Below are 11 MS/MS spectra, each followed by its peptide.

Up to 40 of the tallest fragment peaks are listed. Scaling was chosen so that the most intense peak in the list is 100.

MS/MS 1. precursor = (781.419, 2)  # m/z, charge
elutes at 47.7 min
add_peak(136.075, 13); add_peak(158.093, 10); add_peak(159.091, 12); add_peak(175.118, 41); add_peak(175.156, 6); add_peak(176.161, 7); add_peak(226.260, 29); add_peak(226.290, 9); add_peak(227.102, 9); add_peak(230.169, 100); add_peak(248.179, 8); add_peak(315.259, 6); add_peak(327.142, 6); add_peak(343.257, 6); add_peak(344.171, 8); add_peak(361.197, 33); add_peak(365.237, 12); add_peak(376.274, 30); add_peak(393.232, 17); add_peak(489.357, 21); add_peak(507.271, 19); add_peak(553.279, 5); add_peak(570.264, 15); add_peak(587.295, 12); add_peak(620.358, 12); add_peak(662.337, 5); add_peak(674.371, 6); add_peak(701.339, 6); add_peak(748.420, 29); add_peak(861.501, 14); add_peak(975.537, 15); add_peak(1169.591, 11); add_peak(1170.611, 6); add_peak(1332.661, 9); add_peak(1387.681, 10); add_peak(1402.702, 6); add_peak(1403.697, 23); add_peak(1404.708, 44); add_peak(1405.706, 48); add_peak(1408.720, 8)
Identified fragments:
136.075 immonium Y
158.093 y1-NH3
159.091 immonium W
175.118 y1
227.102 internal PE
230.169 intact tag
344.171 y2-NH3
361.197 y2
365.237 a1
393.232 b1
507.271 b2
570.264 y4-NH3
587.295 y4
620.358 b3
701.339 y5
748.420 b4
861.501 b5
975.537 b6
1169.591 y9
Hits:
#1 [TMT6plex]-YNLQLNPEWR (0.99)
Calculated monoisotopic mass: 1560.8252 Da; Explained intensity: 57%; Backbone bonds with an ion: 8 of 9; Species: Homo sapiens

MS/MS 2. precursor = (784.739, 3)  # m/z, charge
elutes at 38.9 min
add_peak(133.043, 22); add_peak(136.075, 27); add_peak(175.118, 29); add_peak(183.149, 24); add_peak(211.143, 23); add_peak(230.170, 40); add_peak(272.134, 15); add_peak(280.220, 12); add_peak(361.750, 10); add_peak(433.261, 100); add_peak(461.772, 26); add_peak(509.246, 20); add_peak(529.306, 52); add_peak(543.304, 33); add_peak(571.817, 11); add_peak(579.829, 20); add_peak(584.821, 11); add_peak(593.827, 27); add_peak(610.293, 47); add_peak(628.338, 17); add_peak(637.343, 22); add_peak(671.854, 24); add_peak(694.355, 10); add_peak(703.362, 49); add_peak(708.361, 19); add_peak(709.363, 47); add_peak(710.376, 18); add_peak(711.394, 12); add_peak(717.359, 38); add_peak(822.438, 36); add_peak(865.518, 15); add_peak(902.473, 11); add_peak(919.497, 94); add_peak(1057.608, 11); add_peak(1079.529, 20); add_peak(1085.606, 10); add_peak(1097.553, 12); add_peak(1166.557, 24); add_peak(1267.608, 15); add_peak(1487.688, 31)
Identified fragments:
133.043 immonium C(cam)
136.075 immonium Y
175.118 y1
183.149 internal PL-CO
211.143 internal PL
230.170 intact tag
272.134 y2-NH3
433.261 b3(2+)
461.772 b4(2+)
509.246 y4
543.304 b5(2+)
584.821 b6-H2O(2+)
593.827 b6(2+)
610.293 y5
628.338 b7-H2O(2+)
637.343 b7(2+)
709.363 y6
717.359 b8(2+)
822.438 y7
865.518 b3
902.473 y8-NH3
919.497 y8
1057.608 a5
1079.529 y9
1085.606 b5
1166.557 y10
1267.608 y11
1487.688 y13
Hits:
#1 [TMT6plex]-K[TMT6plex]YDGYTSC[Carbamidomethyl]PLVTGYNR (0.99)
Calculated monoisotopic mass: 2351.1986 Da; Explained intensity: 77%; Backbone bonds with an ion: 11 of 15; Species: Homo sapiens

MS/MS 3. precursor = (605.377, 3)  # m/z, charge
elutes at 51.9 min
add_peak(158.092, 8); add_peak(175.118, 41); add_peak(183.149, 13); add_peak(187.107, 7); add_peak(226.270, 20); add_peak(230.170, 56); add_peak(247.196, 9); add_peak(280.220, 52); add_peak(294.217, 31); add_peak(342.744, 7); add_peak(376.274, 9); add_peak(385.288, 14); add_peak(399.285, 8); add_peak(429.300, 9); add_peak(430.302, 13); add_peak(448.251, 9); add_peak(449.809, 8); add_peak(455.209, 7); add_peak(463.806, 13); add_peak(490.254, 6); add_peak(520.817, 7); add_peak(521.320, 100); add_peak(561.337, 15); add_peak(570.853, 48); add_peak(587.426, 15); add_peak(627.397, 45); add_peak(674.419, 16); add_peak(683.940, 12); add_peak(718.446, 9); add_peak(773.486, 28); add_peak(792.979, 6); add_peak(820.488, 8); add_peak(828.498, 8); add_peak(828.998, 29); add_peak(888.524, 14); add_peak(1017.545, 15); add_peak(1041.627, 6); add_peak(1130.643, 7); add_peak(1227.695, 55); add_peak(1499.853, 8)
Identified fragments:
158.092 y1-NH3
175.118 y1
187.107 internal SV
230.170 intact tag
294.217 b1(2+)
342.744 b2(2+)
399.285 b3(2+)
448.251 y4
455.209 internal PIED
463.806 b4(2+)
521.320 b5(2+)
561.337 y5
570.853 b6(2+)
587.426 b1
627.397 b7(2+)
674.419 y6
683.940 b8(2+)
718.446 b9-H2O(2+)
773.486 y7
888.524 y8
1017.545 y9
1041.627 b5
1130.643 y10
1227.695 y11
Hits:
#1 [TMT6plex]-K[TMT6plex]PIEDVLLSSVR (0.99)
Calculated monoisotopic mass: 1813.1079 Da; Explained intensity: 72%; Backbone bonds with an ion: 9 of 11; Species: Homo sapiens

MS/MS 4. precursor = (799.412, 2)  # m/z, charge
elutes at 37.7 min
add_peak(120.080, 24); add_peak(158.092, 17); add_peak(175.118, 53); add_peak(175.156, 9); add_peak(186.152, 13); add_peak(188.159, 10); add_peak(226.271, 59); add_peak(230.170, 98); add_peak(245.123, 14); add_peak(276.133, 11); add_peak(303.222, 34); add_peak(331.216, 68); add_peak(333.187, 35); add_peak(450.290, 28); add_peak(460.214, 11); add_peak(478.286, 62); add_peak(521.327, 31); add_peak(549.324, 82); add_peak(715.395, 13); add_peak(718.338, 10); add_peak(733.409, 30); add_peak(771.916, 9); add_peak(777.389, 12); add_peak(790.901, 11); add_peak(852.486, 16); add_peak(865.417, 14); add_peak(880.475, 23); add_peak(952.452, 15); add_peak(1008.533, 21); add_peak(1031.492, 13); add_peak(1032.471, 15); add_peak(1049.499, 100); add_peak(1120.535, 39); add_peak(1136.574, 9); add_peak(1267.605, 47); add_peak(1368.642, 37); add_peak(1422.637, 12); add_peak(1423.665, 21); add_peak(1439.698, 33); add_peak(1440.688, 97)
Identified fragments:
120.080 immonium F
158.092 y1-NH3
175.118 y1
230.170 intact tag
245.123 y2-NH3
276.133 internal FQ
303.222 a1
331.216 b1
333.187 y3
450.290 a2
478.286 b2
521.327 a3
549.324 b3
715.395 b5-H2O
718.338 y6
733.409 b5
790.901 parent-NH3(2+)
852.486 a6
865.417 y7
880.475 b6
952.452 y8
1008.533 b7
1031.492 y9-H2O
1032.471 y9-NH3
1049.499 y9
1120.535 y10
1136.574 b8
1267.605 y11
Hits:
#1 [TMT6plex]-TFAPSFQQEASR (0.99)
Calculated monoisotopic mass: 1596.8099 Da; Explained intensity: 74%; Backbone bonds with an ion: 10 of 11; Species: Homo sapiens

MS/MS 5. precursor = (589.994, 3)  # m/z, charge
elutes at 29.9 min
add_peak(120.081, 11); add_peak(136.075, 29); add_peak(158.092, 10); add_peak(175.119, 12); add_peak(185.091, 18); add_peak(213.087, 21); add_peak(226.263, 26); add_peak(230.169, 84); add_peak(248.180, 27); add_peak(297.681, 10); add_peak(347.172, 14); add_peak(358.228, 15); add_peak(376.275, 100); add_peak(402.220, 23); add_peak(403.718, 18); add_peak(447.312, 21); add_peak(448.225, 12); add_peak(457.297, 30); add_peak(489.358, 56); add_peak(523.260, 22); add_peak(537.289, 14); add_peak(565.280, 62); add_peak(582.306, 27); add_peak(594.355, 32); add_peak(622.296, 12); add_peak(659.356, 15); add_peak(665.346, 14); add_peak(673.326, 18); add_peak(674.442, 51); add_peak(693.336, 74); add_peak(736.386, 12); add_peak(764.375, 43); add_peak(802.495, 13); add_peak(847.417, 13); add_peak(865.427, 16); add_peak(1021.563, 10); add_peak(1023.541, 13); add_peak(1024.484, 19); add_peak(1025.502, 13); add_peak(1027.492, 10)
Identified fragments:
136.075 immonium Y
230.169 intact tag
376.275 y1
402.220 b2
489.358 y2
537.289 a3
565.280 b3
665.346 a4
674.442 y4
693.336 b4
764.375 b5
802.495 y5
847.417 b6-H2O
865.427 b6
Hits:
#1 [TMT6plex]-DGYQATTQGQLK[TMT6plex] (0.99)
Calculated monoisotopic mass: 1766.9569 Da; Explained intensity: 57%; Backbone bonds with an ion: 9 of 11; Species: Homo sapiens

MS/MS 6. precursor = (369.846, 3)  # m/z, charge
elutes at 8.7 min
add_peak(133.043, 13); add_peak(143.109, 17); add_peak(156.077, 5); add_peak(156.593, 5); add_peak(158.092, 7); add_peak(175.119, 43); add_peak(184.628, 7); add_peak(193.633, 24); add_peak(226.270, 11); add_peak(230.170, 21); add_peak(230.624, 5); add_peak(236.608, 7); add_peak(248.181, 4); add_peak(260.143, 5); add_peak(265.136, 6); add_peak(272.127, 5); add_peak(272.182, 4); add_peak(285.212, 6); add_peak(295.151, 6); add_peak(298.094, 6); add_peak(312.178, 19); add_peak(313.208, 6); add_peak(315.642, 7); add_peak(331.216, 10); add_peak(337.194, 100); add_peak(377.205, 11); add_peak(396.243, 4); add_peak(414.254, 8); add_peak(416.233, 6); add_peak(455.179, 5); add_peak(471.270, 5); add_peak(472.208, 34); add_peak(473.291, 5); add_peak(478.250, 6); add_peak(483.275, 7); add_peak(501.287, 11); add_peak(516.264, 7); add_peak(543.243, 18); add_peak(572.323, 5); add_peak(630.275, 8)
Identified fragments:
133.043 immonium C(cam)
156.593 y2(2+)
158.092 y1-NH3
175.119 y1
230.170 intact tag
236.608 y3(2+)
272.127 y4(2+)
295.151 y2-NH3
312.178 y2
315.642 y5(2+)
377.205 b1
414.254 b2-CH4SO
455.179 y3-NH3
472.208 y3
478.250 b2
501.287 b3-CH4SO
543.243 y4
572.323 b4-CH4SO
630.275 y5
Hits:
#1 [TMT6plex]-M[Oxidation]TSAC[Carbamidomethyl]HR (0.99)
Calculated monoisotopic mass: 1106.5164 Da; Explained intensity: 49%; Backbone bonds with an ion: 6 of 6; Species: Homo sapiens

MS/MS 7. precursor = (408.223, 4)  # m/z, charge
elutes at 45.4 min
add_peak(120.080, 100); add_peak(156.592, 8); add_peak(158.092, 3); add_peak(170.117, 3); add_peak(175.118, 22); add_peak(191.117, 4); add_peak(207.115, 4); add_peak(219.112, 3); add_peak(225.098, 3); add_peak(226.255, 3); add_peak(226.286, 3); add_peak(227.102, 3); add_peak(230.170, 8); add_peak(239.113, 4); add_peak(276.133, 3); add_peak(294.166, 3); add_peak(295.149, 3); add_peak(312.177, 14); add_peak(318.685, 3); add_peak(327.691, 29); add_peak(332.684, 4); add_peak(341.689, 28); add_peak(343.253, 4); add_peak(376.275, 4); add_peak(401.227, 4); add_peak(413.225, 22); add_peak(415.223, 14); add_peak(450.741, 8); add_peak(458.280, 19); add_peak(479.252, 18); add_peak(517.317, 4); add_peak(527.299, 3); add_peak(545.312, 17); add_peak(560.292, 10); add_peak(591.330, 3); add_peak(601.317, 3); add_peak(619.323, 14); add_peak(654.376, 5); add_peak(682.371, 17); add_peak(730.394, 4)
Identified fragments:
120.080 immonium F
156.592 y2(2+)
158.092 y1-NH3
175.118 y1
191.117 internal FA-CO
207.115 y3(2+)
219.112 internal FA
225.098 internal SH
230.170 intact tag
239.113 internal TH
276.133 internal FAG
294.166 y2-H2O
295.149 y2-NH3
312.177 y2
332.684 b4-H2O(2+)
341.689 b4(2+)
343.253 b1
413.225 y3
415.223 b5(2+)
450.741 b6(2+)
458.280 b2
479.252 b7(2+)
517.317 a3
527.299 b3-H2O
545.312 b3
560.292 y4
654.376 a4
682.371 b4
730.394 y6
Hits:
#1 [TMT6plex]-LDSHFAGLFTHR (0.99)
Calculated monoisotopic mass: 1628.8626 Da; Explained intensity: 83%; Backbone bonds with an ion: 11 of 11; Species: Homo sapiens

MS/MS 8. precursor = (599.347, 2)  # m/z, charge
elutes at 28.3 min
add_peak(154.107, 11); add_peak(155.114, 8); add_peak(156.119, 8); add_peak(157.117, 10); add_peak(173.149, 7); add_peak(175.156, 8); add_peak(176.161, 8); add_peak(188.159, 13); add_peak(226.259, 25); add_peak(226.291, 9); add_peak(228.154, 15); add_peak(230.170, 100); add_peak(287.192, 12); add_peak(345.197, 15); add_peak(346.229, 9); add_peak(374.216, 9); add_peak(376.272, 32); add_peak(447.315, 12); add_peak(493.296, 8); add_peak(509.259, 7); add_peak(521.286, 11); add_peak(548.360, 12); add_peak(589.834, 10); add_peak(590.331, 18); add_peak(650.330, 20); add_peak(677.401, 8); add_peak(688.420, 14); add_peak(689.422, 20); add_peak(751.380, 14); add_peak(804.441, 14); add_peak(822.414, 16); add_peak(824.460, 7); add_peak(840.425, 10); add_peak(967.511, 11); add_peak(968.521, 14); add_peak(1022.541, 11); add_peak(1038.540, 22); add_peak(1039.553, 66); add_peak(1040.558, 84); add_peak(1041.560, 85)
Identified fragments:
230.170 intact tag
287.192 b1
346.229 a2
374.216 b2
376.272 y1
447.315 y2
493.296 a3
521.286 b3
548.360 y3
590.331 parent-H2O(2+)
650.330 b4
677.401 y4
751.380 b5
822.414 b6
824.460 y5
Hits:
#1 [TMT6plex]-GSFETAK[TMT6plex] (0.99)
Calculated monoisotopic mass: 1196.6807 Da; Explained intensity: 36%; Backbone bonds with an ion: 6 of 6; Species: Homo sapiens

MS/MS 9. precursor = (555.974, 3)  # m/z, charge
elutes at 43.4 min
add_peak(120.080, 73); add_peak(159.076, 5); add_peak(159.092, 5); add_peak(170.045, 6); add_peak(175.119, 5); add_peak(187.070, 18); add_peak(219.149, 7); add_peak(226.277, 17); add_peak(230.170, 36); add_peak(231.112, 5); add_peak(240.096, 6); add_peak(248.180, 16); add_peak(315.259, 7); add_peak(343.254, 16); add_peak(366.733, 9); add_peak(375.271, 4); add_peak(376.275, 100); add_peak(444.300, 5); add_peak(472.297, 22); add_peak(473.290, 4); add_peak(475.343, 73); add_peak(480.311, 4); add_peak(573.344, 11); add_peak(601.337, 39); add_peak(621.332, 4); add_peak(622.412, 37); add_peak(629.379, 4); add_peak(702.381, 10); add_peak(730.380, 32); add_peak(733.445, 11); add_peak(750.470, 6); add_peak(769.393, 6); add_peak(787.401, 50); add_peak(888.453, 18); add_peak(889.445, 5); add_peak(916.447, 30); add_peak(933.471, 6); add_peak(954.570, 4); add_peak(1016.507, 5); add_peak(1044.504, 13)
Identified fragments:
120.080 immonium F
159.076 internal EG-CO
187.070 internal EG
230.170 intact tag
315.259 a1
343.254 b1
376.275 y1
444.300 a2
472.297 b2
475.343 y2
573.344 a3
601.337 b3
622.412 y3
702.381 a4
730.380 b4
733.445 y4-NH3
750.470 y4
769.393 b5-H2O
787.401 b5
888.453 a6
916.447 b6
1016.507 a7
1044.504 b7
Hits:
#1 [TMT6plex]-LEEEGEQFVK[TMT6plex] (0.99)
Calculated monoisotopic mass: 1664.9027 Da; Explained intensity: 85%; Backbone bonds with an ion: 9 of 9; Species: Homo sapiens

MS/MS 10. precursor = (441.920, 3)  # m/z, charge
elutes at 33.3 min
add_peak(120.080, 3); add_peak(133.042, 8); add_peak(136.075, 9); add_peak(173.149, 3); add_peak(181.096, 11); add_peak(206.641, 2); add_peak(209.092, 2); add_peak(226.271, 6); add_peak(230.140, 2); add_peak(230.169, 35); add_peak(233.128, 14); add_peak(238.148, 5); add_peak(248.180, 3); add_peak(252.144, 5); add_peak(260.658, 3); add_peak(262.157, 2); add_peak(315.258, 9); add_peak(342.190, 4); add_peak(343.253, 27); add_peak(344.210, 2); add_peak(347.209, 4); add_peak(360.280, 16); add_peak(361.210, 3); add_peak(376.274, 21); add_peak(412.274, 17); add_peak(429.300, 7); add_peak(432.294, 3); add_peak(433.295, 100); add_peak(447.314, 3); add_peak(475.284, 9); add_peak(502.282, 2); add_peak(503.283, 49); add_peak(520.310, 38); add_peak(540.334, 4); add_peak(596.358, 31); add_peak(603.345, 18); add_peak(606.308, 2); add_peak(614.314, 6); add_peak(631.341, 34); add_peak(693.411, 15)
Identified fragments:
133.042 immonium C(cam)
136.075 immonium Y
230.169 intact tag
315.258 a1
343.253 b1
347.209 y4(2+)
376.274 y1
433.295 y2
475.284 a2
503.283 b2
596.358 y3
603.345 a3
614.314 b3-NH3
631.341 b3
693.411 y4
Hits:
#1 [TMT6plex]-LC[Carbamidomethyl]QPYGK[TMT6plex] (0.99)
Calculated monoisotopic mass: 1322.7422 Da; Explained intensity: 70%; Backbone bonds with an ion: 6 of 6

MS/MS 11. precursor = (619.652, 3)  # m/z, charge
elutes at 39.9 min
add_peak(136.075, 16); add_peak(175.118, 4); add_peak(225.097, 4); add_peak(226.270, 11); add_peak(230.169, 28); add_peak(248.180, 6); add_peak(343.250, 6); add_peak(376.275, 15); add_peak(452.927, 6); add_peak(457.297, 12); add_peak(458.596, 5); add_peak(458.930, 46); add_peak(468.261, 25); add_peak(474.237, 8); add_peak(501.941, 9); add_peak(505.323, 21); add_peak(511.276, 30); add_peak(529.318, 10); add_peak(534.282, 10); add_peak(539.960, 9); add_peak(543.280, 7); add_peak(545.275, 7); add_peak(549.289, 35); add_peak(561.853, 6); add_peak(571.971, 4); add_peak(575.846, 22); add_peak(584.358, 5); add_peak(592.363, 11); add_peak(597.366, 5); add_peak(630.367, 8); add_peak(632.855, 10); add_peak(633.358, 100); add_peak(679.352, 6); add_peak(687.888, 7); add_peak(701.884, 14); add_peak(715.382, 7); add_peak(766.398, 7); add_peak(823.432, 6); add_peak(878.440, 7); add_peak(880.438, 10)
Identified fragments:
136.075 immonium Y
175.118 y1
230.169 intact tag
474.237 y6
545.275 y7
679.352 b4
715.382 y9
766.398 b5
878.440 y10
880.438 b6
Hits:
#1 [TMT6plex]-FSSQSNVYGLAGGAGGR (0.90)
Calculated monoisotopic mass: 1855.9380 Da; Explained intensity: 18%; Backbone bonds with an ion: 8 of 16; Species: Homo sapiens

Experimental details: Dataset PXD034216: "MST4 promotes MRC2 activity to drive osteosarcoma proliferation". Sample species: Homo sapiens. The digestion used trypsin. MS/MS on Orbitrap Fusion, fragmentation by HCD.